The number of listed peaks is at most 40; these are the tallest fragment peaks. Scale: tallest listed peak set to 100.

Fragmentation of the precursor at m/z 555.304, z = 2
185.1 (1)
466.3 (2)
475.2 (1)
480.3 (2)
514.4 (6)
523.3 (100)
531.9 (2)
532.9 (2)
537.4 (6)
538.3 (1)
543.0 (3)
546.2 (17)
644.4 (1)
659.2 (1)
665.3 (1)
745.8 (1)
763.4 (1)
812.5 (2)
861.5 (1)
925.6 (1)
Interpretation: R(+10)IGEGAAM(ox)LR(+10)
Assignment confidence: high, 99%
Alternative assignments: n/a
Calculated monoisotopic mass: 1108.5926 Da
Cleavages seen: 2 of 9
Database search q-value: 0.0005
Protein: Pyridoxal 5'-phosphate synthase subunit PdxS (pdxS, A6QEH1)
Precursor neutral mass: 1108.593 Da
Residues whose order the peaks leave open: R1-E4, A6-R10
Identified fragments: 466.3 b4, 523.3 b5, 546.2 precursor-H2O++

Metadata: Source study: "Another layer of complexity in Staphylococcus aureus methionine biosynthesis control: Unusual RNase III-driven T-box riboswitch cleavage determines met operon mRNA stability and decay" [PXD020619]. The specimen is from Staphylococcus aureus subsp. aureus str. Newman. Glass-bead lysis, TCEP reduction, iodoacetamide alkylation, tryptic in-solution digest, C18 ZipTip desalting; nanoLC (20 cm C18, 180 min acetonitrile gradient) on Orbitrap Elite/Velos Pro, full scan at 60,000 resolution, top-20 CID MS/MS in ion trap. Enzyme: trypsin. Fragment tolerance: 0.5 m/z.